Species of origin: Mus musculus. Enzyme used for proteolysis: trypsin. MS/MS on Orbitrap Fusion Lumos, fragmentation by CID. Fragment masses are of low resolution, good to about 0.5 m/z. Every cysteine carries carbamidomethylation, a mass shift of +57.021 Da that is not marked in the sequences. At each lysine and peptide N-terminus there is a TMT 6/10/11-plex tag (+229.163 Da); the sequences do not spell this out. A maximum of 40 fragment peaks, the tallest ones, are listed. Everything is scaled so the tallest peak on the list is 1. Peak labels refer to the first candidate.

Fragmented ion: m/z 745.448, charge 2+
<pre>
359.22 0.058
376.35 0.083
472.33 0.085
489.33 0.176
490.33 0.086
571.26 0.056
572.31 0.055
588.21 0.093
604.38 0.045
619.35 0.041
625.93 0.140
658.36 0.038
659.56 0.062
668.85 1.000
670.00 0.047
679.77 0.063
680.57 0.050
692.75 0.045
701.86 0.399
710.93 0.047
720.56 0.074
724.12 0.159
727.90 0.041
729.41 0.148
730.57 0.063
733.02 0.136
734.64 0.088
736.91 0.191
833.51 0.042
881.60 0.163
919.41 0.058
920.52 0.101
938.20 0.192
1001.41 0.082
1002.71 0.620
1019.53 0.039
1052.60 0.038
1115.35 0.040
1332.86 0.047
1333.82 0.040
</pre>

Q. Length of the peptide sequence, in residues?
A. It has 9 residues.

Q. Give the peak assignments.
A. 376.35 [y1] | 472.33 [b2] | 489.33 [y2] | 571.26 [b3] | 604.38 [y3] | 658.36 [b4] | 729.41 [a5] | 919.41 [y6] | 1001.41 [b7]

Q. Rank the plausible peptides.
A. ELVSVEDLK [confident, 99%]